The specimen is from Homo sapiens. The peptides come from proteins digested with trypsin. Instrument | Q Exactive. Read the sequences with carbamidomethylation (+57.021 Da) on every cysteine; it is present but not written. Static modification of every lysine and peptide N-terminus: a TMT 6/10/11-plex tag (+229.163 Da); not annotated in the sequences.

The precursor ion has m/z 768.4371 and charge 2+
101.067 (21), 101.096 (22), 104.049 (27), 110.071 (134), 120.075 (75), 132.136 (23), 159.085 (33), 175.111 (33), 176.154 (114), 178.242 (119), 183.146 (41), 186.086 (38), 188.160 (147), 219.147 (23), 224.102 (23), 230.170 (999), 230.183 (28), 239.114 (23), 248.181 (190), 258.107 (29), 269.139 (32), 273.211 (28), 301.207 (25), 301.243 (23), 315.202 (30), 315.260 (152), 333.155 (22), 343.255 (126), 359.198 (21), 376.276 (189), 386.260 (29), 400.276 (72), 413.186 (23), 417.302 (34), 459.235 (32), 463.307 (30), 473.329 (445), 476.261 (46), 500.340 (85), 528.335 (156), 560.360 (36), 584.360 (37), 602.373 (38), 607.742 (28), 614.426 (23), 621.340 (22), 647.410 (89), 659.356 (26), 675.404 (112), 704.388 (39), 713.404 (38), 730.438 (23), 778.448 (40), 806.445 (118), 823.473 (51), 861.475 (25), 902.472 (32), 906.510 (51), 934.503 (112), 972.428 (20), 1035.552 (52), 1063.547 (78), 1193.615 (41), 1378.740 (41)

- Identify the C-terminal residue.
  Lysine, symbol K.

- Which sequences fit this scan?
  IGQFMQEPK
Posterior probability: 99%

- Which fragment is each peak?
  376.28 → y1
473.33 → y2
602.37 → y3
861.48 → y5
1193.62 → y8
343.26 → b1
400.28 → b2
528.34 → b3
675.40 → b4
806.45 → b5
934.50 → b6
1063.55 → b7
584.36 → y3-18
713.40 → y4-17
315.26 → a1
500.34 → a3
647.41 → a4
778.45 → a5
906.51 → a6
1035.55 → a7
333.16 → internal GQF
230.17 → whole tag

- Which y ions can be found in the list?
  y1, y2, y3, y5 and y8.